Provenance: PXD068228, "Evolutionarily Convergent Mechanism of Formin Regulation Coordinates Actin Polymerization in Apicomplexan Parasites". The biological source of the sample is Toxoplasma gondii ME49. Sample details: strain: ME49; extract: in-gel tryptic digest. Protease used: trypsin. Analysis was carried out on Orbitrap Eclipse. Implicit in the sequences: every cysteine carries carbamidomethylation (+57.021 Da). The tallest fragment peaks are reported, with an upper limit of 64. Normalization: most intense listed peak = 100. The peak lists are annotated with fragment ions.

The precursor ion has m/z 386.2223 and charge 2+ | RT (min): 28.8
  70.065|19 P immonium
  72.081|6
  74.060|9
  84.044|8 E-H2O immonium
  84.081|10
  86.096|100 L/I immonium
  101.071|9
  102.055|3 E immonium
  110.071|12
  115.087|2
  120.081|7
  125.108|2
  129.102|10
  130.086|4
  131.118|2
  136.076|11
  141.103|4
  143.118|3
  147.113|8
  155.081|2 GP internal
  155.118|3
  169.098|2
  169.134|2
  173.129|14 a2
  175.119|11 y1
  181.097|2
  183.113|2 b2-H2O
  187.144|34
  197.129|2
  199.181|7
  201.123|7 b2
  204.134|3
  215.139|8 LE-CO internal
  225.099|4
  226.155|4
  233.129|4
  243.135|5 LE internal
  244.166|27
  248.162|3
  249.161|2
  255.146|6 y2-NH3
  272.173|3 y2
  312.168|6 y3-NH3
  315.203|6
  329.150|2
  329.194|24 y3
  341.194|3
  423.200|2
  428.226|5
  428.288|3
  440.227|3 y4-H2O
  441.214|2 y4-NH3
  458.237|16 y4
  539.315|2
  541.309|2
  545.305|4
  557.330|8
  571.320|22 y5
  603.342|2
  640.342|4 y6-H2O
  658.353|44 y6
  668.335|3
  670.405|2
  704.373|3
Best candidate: LSLEGPR (confident, 99%)
Mods: none; Formula: C33H58N10O11; Calculated monoisotopic mass: 770.4287 Da; Precursor error: +1.8 ppm; Backbone bonds with an ion: 6 of 6; Precursor neutral mass: 770.430 Da; Order not fixed by the main ion series: none
Further peaks fit a co-eluting peptide: LLQPYISHGK, 3+, precursor 385.89. Ions: 147.113 = y1; 204.134 = y2; 341.194 = y3; 428.226 = y4; 541.309 = y5; 704.373 = y6